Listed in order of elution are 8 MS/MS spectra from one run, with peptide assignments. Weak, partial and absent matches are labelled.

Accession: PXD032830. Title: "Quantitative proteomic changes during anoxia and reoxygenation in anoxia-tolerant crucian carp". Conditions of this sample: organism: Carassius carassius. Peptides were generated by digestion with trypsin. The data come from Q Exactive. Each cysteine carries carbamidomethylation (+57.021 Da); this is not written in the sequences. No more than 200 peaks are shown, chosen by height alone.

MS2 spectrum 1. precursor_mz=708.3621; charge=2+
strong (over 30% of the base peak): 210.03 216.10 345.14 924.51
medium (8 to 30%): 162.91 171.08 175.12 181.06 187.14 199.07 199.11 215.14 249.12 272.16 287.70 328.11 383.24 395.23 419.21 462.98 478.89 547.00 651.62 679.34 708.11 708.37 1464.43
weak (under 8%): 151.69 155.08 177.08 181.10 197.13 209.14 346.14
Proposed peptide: TNEFPTLTEHVK
Confidence: highly likely, 85%
Mods: none | Calculated monoisotopic mass: 1414.7092 Da | Bond coverage: 4 of 11 | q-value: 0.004 | Termini: one end was not made by the enzyme
Peak assignments: 181.10 PT-H2O internal; 187.14 TL-CO internal; 197.13 TL-H2O internal; 199.07 b2-NH3; 199.11 PT internal; 215.14 TL internal; 216.10 b2; 328.11 b3-NH3; 345.14 b3; 346.14 b3 M+1; 383.24 y3; 679.34 PTLTEH internal; 924.51 y8

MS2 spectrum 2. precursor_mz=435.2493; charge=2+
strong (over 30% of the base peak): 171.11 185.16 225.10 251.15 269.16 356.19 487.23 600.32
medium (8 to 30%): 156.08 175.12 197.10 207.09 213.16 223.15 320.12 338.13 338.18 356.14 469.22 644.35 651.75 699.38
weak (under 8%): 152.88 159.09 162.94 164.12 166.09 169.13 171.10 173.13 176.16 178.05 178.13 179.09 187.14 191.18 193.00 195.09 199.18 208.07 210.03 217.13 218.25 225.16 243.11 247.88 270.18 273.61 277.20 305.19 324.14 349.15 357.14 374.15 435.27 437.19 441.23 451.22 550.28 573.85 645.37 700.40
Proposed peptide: AVVLMSHL
Confidence: almost certain, 98%
Mods: none | Calculated monoisotopic mass: 868.4841 Da | Bond coverage: 5 of 7 | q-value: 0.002 | Termini: one end was not made by the enzyme
Peak assignments: 171.11 b2; 185.16 VL-CO internal; 197.10 SH-CO internal; 207.09 SH-H2O internal; 213.16 VL internal; 225.10 SH internal; 251.15 y2-H2O; 269.16 y2; 270.18 b3; 338.13 MSH-H2O internal; 338.18 y3-H2O; 356.14 MSH internal; 356.19 y3; 357.14 MSH internal M+1; 469.22 y4-H2O; 487.23 y4; 600.32 y5; 699.38 y6

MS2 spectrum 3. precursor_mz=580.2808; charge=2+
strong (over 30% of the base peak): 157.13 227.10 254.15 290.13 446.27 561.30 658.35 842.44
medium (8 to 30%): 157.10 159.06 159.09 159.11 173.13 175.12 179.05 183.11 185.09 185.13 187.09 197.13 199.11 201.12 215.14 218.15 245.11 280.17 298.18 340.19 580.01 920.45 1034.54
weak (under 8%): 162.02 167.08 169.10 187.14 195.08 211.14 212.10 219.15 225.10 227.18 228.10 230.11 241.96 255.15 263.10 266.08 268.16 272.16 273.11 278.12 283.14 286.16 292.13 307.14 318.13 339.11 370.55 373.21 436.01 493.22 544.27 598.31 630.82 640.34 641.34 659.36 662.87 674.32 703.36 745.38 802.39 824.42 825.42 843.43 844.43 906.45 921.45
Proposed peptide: MWPSPN(deam)GTIR
Confidence: almost certain, 98%
Mods: deamidation on N6 | Calculated monoisotopic mass: 1158.5492 Da | Bond coverage: 6 of 9 | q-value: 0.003
Peak assignments: 157.10 PS-CO internal; 159.09 Imm-W; 167.08 PS-H2O internal; 175.12 y1; 185.09 PS internal; 187.14 TI-CO internal; 197.13 TI-H2O internal; 215.14 TI internal; 254.15 GTI-H2O internal; 255.15 GTI-H2O internal M+1; 272.16 GTI internal; 290.13 a2; 318.13 b2; 446.27 y4; 544.27 y5-NH3; 561.30 y5; 640.34 y6-H2O; 658.35 y6; 659.36 y6 M+1; 745.38 y7; 824.42 y8-H2O; 825.42 y8-H2O M+1; 842.44 y8

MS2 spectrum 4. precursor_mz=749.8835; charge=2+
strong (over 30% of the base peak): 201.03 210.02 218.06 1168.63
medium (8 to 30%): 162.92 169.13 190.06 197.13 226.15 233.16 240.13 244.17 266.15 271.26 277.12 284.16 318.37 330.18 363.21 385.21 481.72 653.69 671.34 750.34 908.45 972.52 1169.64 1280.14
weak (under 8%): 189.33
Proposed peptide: GCIPVSTLYYTPK
Confidence: highly likely, 90%
Mods: only the fixed ones | Calculated monoisotopic mass: 1497.7538 Da | Bond coverage: 5 of 12 | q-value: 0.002 | Termini: one end was not made by the enzyme
Peak assignments: 190.06 a2; 218.06 b2; 226.15 y2-H2O; 244.17 y2; 266.15 PVS-H2O internal; 284.16 PVS internal; 385.21 PVST internal; 671.34 y5; 972.52 y8; 1168.63 y10; 1169.64 y10 M+1

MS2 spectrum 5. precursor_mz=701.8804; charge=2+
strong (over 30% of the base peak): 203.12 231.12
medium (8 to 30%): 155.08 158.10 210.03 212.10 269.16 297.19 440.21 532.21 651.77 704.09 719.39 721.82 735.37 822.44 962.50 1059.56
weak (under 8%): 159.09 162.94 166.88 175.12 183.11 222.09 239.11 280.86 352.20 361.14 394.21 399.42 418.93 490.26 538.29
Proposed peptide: MVIPGGIDIHTHL
Confidence: highly likely, 90%
Mods: none | Calculated monoisotopic mass: 1401.7439 Da | Bond coverage: 4 of 12 | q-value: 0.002 | Termini: one end was not made by the enzyme
Peak assignments: 155.08 PG internal; 203.12 a2; 212.10 PGG internal; 231.12 b2; 239.11 HT internal; 269.16 y2; 352.20 y3-H2O; 440.21 PGGID internal; 962.50 y9; 1059.56 y10

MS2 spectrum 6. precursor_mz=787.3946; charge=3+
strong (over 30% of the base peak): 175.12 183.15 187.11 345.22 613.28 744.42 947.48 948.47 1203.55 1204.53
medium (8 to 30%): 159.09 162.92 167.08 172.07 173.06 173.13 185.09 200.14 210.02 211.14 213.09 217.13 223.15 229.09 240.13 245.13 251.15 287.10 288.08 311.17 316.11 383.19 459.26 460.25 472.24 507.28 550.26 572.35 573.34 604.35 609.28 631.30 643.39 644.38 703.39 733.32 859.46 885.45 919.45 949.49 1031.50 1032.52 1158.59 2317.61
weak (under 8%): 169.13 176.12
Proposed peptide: AGFSLKVEDPIGDGDDTALNGIR
Confidence: almost certain, 99%
Mods: none | Calculated monoisotopic mass: 2359.1656 Da | Bond coverage: 11 of 22 | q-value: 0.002 | Termini: one end was not made by the enzyme
Peak assignments: 175.12 y1; 176.12 y1 M+1; 288.08 DGD internal; 345.22 y3; 383.19 DPIG internal; 459.26 y4; 472.24 KVED internal; 572.35 y5; 604.35 b6; 643.39 y6; 744.42 y7; 859.46 y8; 947.48 b9; 1031.50 y10; 1203.55 y12

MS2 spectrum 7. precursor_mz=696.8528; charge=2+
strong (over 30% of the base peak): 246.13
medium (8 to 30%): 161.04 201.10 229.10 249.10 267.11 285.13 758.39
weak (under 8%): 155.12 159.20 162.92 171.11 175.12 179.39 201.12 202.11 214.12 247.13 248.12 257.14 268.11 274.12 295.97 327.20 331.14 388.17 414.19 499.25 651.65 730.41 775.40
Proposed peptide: CIGGVIFFHETL
Confidence: more likely than not, 70%
Peak assignments: 171.11 IG internal; 214.12 GGV internal; 246.13 a2; 247.13 a2 M+1; 249.10 HE-H2O internal; 257.14 FH-CO internal; 267.11 HE internal; 274.12 b2; 285.13 FH internal; 327.20 IGGV internal; 331.14 b3; 388.17 b4; 499.25 y4

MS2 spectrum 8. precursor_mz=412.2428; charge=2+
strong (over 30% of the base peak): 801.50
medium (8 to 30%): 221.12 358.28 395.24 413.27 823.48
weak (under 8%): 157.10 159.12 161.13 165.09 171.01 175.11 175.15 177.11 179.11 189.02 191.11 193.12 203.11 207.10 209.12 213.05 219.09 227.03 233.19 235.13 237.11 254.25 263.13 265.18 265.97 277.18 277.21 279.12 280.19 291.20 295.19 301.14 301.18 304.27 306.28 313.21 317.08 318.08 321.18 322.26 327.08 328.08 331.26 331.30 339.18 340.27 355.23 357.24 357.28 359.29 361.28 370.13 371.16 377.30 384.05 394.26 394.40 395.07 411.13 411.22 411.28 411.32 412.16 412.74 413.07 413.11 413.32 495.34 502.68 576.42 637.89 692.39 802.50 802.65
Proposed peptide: RGDHLLL
Confidence: less likely, 30%
Peak assignments: 495.34 y4; 692.39 b6; 823.48 precursor